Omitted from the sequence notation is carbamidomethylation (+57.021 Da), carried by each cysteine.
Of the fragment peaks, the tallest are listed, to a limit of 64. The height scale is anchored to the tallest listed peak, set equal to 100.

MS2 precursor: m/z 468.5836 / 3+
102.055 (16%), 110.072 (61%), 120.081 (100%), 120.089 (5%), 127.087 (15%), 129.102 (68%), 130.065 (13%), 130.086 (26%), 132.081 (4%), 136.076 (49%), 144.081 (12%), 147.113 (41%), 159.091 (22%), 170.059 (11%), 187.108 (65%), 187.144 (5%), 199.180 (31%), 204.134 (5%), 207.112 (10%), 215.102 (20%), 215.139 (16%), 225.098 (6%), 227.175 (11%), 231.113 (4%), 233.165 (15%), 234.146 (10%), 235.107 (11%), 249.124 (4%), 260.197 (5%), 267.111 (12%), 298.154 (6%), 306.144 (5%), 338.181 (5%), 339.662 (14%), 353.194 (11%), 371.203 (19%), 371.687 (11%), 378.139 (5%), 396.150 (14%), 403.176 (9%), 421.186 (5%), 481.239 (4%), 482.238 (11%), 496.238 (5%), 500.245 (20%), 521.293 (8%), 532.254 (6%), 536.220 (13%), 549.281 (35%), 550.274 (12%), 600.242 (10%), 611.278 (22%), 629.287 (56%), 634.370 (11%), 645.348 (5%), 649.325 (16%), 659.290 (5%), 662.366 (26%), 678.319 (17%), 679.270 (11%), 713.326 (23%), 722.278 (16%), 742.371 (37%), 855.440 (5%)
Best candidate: KWSFLLEEHSK
Estimated confidence: 99%
Other possibilities: none in contention
Mods: none | Chemical formula: C66H98N16O18 | Theoretical neutral mass: 1402.7245 Da | Precursor mass error: +3.2 ppm | Explained intensity: 63% | Bonds covered: 7 of 10 | Taxon: Homo sapiens | Neutral mass: 1402.729 Da | Stretches of unproven order: K1-F4
Fragment assignments: 102.055 E immonium; 110.072 H immonium; 120.081 F immonium; 129.102 y1-H2O; 130.086 y1-NH3; 147.113 y1; 159.091 W immonium; 199.180 internal LL-CO; 207.112 internal SF-CO; 225.098 internal HS; 227.175 internal LL; 234.146 y2; 235.107 internal SF; 298.154 b2-NH3; 306.144 y5-H2O++; 353.194 y3-H2O; 371.203 y3; 371.687 y6++; 378.139 internal EEH-H2O; 396.150 internal EEH; 403.176 internal WSF-H2O; 421.186 internal WSF; 482.238 y4-H2O; 500.245 y4; 532.254 b4-NH3; 549.281 b4; 611.278 y5-H2O; 629.287 y5; 634.370 a5; 662.366 b5; 742.371 y6

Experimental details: The sample was obtained from Homo sapiens. Conditions of this sample: strain: LoVo. Digestion protease: trypsin. Fragmentation used: HCD.